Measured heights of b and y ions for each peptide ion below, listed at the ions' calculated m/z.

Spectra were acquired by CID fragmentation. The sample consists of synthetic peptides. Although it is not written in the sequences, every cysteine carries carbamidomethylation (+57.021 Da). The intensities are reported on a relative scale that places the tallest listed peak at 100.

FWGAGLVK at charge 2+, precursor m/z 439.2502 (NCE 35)
147.113 = 2.0 (y1)
334.155 = 49.0 (b2)
391.176 = 2.0 (b3)
416.287 = 3.0 (y4)
487.324 = 2.0 (y5)
544.345 = 100.0 (y6)
730.425 = 8.0 (y7)
731.388 = 4.0 (b7)

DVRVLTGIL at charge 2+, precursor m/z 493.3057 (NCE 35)
215.103 = 1.0 (b2)
245.186 = 6.0 (y2)
302.207 = 3.0 (y3)
371.204 = 6.0 (b3)
403.255 = 10.0 (y4)
427.758 = 100.0 (b8++)
470.272 = 7.0 (b4)
516.339 = 1.0 (y5)
583.356 = 14.0 (b5)
615.408 = 2.0 (y6)
684.404 = 11.0 (b6)
741.425 = 14.0 (b7)
771.509 = 3.0 (y7)
854.509 = 38.0 (b8)

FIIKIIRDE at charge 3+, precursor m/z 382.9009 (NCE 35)
261.160 = 15.0 (b2)
323.182 = 3.0 (y5++)
364.757 = 4.0 (b6++)
374.244 = 4.0 (b3)
419.188 = 3.0 (y3)
443.771 = 100.0 (y7++)
500.314 = 18.0 (y8++)
532.273 = 4.0 (y4)
645.357 = 7.0 (y5)

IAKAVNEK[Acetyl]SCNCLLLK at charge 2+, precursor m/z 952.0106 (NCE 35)
313.223 = 5.0 (b3)
373.281 = 10.0 (y3)
384.261 = 18.0 (b4)
448.764 = 1.0 (b8++)
483.329 = 27.0 (b5)
486.365 = 6.0 (y4)
492.280 = 1.0 (b9++)
504.254 = 2.0 (y8++)
572.295 = 2.0 (b10++)
589.307 = 2.0 (y9++)
597.372 = 14.0 (b6)
629.316 = 3.0 (b11++)
646.396 = 11.0 (y5)
709.332 = 15.0 (b12++)
710.850 = 7.0 (y11++)
726.414 = 21.0 (b7)
760.439 = 14.0 (y6)
765.874 = 8.0 (b13++)
822.416 = 17.0 (b14++)
859.950 = 100.0 (y14++)
878.958 = 10.0 (b15++)
895.469 = 21.0 (y15++)
896.520 = 36.0 (b8)
920.469 = 80.0 (y7)
983.552 = 9.0 (b9)
1007.501 = 70.0 (y8)
1143.583 = 10.0 (b10)
1177.607 = 58.0 (y9)
1257.626 = 10.0 (b11)
1306.649 = 30.0 (y10)
1417.656 = 3.0 (b12)
1420.692 = 75.0 (y11)
1519.761 = 28.0 (y12)
1530.740 = 14.0 (b13)
1590.798 = 31.0 (y13)
1643.824 = 18.0 (b14)
1756.908 = 7.0 (b15)

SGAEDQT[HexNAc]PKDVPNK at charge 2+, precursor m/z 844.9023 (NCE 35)
261.156 = 1.0 (y2)
358.208 = 35.0 (y3)
399.229 = 1.0 (y7++)
457.277 = 40.0 (y4)
460.167 = 14.0 (b5)
572.304 = 8.0 (y5)
588.226 = 4.0 (b6)
615.322 = 6.0 (y9++)
672.836 = 11.0 (y10++)
700.399 = 2.0 (y6)
714.828 = 100.0 (b12++)
737.357 = 2.0 (y11++)
771.850 = 1.0 (b13++)
772.876 = 2.0 (y12++)
797.452 = 31.0 (y7)
801.386 = 4.0 (y13++)
1101.579 = 10.0 (y8)
1117.501 = 2.0 (b9)
1229.637 = 13.0 (y9)
1232.528 = 20.0 (b10)
1331.596 = 12.0 (b11)
1428.649 = 5.0 (b12)

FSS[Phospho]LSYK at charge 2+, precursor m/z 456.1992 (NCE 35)
147.113 = 12.0 (y1)
235.108 = 57.0 (b2)
310.176 = 26.0 (y2)
339.149 = 4.0 (y5++)
382.665 = 5.0 (y6++)
397.208 = 8.0 (y3)
402.106 = 6.0 (b3)
510.292 = 2.0 (y4)
515.190 = 3.0 (b4)
602.222 = 5.0 (b5)
677.291 = 100.0 (y5)
764.323 = 33.0 (y6)
765.286 = 14.0 (b6)

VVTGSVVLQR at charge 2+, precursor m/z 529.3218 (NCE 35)
175.119 = 5.0 (y1)
199.144 = 25.0 (b2)
300.192 = 8.0 (b3)
303.178 = 16.0 (y2)
357.213 = 3.0 (b4)
416.262 = 28.0 (y3)
430.253 = 58.0 (y8++)
444.245 = 7.0 (b5)
479.788 = 4.0 (y9++)
515.330 = 37.0 (y4)
543.314 = 11.0 (b6)
614.398 = 15.0 (y5)
642.382 = 11.0 (b7)
701.430 = 11.0 (y6)
755.466 = 8.0 (b8)
758.452 = 23.0 (y7)
859.500 = 100.0 (y8)
883.525 = 6.0 (b9)
958.568 = 1.0 (y9)

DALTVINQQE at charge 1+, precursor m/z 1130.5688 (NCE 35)
401.203 = 2.0 (b4)
404.178 = 4.0 (y3)
500.271 = 15.0 (b5)
518.221 = 40.0 (y4)
613.356 = 30.0 (b6)
631.305 = 51.0 (y5)
727.398 = 18.0 (b7)
730.373 = 17.0 (y6)
831.421 = 25.0 (y7)
855.457 = 85.0 (b8)
944.505 = 21.0 (y8)
983.516 = 100.0 (b9)
1015.542 = 4.0 (y9)

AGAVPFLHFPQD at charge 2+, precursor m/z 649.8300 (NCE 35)
200.103 = 5.0 (b3)
299.171 = 15.0 (b4)
359.156 = 11.0 (y3)
452.222 = 2.0 (y7++)
470.756 = 2.0 (b9++)
500.748 = 28.0 (y8++)
506.225 = 4.0 (y4)
519.282 = 4.0 (b10++)
543.293 = 2.0 (b6)
550.282 = 11.0 (y9++)
583.311 = 33.0 (b11++)
585.801 = 1.0 (y10++)
614.311 = 2.0 (y11++)
643.283 = 1.0 (y5)
756.367 = 2.0 (y6)
793.436 = 5.0 (b8)
903.436 = 2.0 (y7)
940.504 = 10.0 (b9)
1000.489 = 100.0 (y8)
1037.557 = 2.0 (b10)
1099.557 = 4.0 (y9)